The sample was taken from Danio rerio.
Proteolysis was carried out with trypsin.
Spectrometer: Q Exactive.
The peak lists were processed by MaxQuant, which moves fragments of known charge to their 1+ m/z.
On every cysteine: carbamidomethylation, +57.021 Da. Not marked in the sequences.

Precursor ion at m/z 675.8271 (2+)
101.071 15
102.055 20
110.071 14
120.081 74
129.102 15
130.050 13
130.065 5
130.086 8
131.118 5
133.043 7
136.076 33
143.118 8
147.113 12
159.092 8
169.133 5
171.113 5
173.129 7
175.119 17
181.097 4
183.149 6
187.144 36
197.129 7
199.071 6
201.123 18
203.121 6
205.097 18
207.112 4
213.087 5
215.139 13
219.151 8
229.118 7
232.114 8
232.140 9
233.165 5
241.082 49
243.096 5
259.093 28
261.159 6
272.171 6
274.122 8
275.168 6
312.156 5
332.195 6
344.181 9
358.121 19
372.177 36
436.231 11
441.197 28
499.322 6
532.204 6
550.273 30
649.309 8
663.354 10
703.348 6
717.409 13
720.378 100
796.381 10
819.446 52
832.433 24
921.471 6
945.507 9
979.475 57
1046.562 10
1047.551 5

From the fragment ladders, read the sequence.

The precursor at m/z 675.8271 with charge 2+ has a neutral mass of 1349.640 Da.

y ladder from the C-terminus, baseline water + proton = 19.018:
y1 175.119: +156.101 = R
y2 232.140: +57.021 = G
y4 436.231: +204.091 = perhaps F + G (order unknown)
y5 550.273: +114.042 = N
y6 663.354: +113.081 = L/I
y7 720.378: +57.024 = G
y8 819.446: +99.068 = V
y9 979.475: +160.029 = C(+57.02)
Last y ion to MH+: 371.17 = a gap of unknown composition

b ladder from the N-terminus, baseline proton = 1.007:
b1 130.050: +129.043 = perhaps E
b2 259.093: +129.043 = E
b3 372.177: +113.084 = L/I
b4 532.204: +160.027 = C(+57.02)

These steps get as far as [gap 129.043]ELCVGLN[gap 204.091]GR, leaving the gaps open. I and L are not distinguished.

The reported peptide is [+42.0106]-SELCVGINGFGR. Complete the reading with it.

129.043 Da is [+42.0106]-S, whose residues add up to 129.043.
204.091 Da is GF, whose residues add up to 204.090.
The peptide's calculated mass is 1349.640 Da.

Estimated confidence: 99%
Fragment annotation: 720.38 is y7 | 120.08 is immonium F | 979.48 is y9 | 819.45 is y8 | 241.08 is b2-H2O | 372.18 is b3 | 550.27 is y5 | 259.09 is b2 | 102.06 is a1 | 205.10 is int. GF | 175.12 is y1 | 130.05 is b1 | 436.23 is y4 | 663.35 is y6 | 344.18 is a3 | 232.14 is y2 | 274.12 is int. LC | 143.12 is int. GI-CO | 133.04 is immonium C(cam) | 532.20 is b4 | 703.35 is y7-NH3 | 171.11 is int. GI